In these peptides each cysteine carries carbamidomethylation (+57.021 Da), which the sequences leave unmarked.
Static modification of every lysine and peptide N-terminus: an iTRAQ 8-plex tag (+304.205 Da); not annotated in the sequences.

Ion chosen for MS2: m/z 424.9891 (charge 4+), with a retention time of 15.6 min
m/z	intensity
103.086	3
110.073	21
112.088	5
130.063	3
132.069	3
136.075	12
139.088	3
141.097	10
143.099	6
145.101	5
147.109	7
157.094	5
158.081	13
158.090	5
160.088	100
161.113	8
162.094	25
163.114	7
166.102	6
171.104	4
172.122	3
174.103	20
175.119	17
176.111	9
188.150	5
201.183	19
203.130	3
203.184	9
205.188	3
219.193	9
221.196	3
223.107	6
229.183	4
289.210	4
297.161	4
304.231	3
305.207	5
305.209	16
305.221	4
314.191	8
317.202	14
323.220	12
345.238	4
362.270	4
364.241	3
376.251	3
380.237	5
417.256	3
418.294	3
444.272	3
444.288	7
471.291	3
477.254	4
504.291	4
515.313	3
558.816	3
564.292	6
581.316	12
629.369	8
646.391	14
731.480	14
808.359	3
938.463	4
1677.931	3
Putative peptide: RANILEDSYRR (confidence 90%)
Modifications: only the fixed ones | Chemical formula: C65[13C]7H121N24[15N]O22 | Calculated monoisotopic mass: 1695.9323 Da | Cleavages seen: 4 of 10 | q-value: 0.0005 | Observed mass: 1695.927 Da | Order not fixed by the main ion series: R1-N3, L5-D7, S8-R10
Assignments:
103.086	3	n/a
110.073	21	n/a
112.088	5	imm(R-NH3)
130.063	3	n/a
132.069	3	n/a
136.075	12	imm(Y)
139.088	3	n/a
141.097	10	n/a
143.099	6	n/a
145.101	5	n/a
147.109	7	n/a
157.094	5	n/a
158.081	13	n/a
158.090	5	y1-NH3
160.088	100	n/a
161.113	8	n/a
162.094	25	n/a
163.114	7	n/a
166.102	6	n/a
171.104	4	n/a
172.122	3	n/a
174.103	20	n/a
175.119	17	y1
176.111	9	n/a
188.150	5	n/a
201.183	19	n/a
203.130	3	n/a
203.184	9	n/a
205.188	3	n/a
219.193	9	n/a
221.196	3	n/a
223.107	6	n/a
229.183	4	n/a
289.210	4	n/a
297.161	4	n/a
304.231	3	n/a
305.207	5	n/a
305.209	16	intact tag
305.221	4	n/a
314.191	8	y2-NH3
317.202	14	n/a
323.220	12	n/a
345.238	4	n/a
362.270	4	n/a
364.241	3	n/a
376.251	3	n/a
380.237	5	b4++
417.256	3	n/a
418.294	3	n/a
444.272	3	n/a
444.288	7	n/a
471.291	3	n/a
477.254	4	y3-NH3
504.291	4	n/a
515.313	3	n/a
558.816	3	b7++
564.292	6	y4-NH3
581.316	12	y4
629.369	8	b3-NH3
646.391	14	b3
731.480	14	n/a
808.359	3	y6-NH3
938.463	4	y7
1677.931	3	n/a

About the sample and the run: Species: Mus musculus. Cleavage enzyme: trypsin. Instrument of acquisition: TripleTOF 5600.